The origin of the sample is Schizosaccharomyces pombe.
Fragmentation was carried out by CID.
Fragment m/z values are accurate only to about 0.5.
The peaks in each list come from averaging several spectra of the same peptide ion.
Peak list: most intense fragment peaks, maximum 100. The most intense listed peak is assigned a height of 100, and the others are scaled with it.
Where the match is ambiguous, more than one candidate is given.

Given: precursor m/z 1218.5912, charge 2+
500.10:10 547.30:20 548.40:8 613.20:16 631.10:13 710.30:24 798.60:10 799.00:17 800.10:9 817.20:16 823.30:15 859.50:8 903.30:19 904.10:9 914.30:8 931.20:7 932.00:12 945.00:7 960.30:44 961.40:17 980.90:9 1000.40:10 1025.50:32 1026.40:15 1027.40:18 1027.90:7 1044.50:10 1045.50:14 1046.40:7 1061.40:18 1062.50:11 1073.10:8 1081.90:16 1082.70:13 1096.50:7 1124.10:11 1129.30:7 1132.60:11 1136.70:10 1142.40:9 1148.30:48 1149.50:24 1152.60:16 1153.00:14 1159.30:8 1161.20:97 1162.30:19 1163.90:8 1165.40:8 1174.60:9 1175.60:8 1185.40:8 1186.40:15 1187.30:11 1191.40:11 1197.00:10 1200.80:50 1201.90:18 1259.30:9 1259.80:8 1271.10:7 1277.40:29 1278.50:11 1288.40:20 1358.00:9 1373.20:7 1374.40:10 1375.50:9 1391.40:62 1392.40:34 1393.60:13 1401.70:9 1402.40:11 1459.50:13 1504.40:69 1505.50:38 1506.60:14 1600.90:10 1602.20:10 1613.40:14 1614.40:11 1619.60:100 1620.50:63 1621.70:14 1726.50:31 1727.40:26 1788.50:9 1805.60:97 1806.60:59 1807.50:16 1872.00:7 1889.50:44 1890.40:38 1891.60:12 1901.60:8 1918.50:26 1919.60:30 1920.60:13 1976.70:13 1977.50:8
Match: DGTLMLWDLNESTHLYSLEAK
Conf.: 0.99
Modified residues: none | Chemical formula: C108H166N26O36S | Share of listed intensity explained: 72% | Protein's organism: Schizosaccharomyces pombe
Matched peaks: 547.30 -> y5 | 710.30 -> y6 | 823.30 -> y7 | 960.30 -> y8 | 1061.40 -> y9 | 1148.30 -> y10 | 1277.40 -> y11 | 1391.40 -> y12 | 1504.40 -> y13 | 1619.60 -> y14 | 1805.60 -> y15 | 903.30 -> y15^2+ | 1918.50 -> y16 | 1025.50 -> y17^2+ | 1081.90 -> y18^2+ | 1132.60 -> y19^2+ | 1161.20 -> y20^2+ | 631.10 -> b6 | 817.20 -> b7 | 932.00 -> b8 | 1159.30 -> b10 | 1288.40 -> b11 | 1613.40 -> b14 | 1726.50 -> b15 | 1889.50 -> b16 | 1976.70 -> b17 | 1259.30 -> y11-H2O | 1374.40 -> y12-NH3 | 1788.50 -> y15-NH3 | 1901.60 -> y16-NH3 | 500.10 -> b5-H2O | 613.20 -> b6-H2O | 799.00 -> b7-H2O | 914.30 -> b8-H2O | 1142.40 -> b10-NH3 | 1459.50 -> b13-NH3 | 1045.50 -> b9 or b18^2+ | 548.40 -> y5 isotope | 800.10 -> b7-H2O isotope | 961.40 -> y8 isotope | 1062.50 -> y9 isotope | 1149.50 -> y10 isotope | 1278.50 -> y11 isotope | 1392.40 -> y12 isotope | 1505.50 -> y13 isotope | 1614.40 -> b14 isotope | 1620.50 -> y14 isotope | 1727.40 -> b15 isotope | 1806.60 -> y15 isotope | 1890.40 -> b16 isotope | 1919.60 -> y16 isotope | 1977.50 -> b17 isotope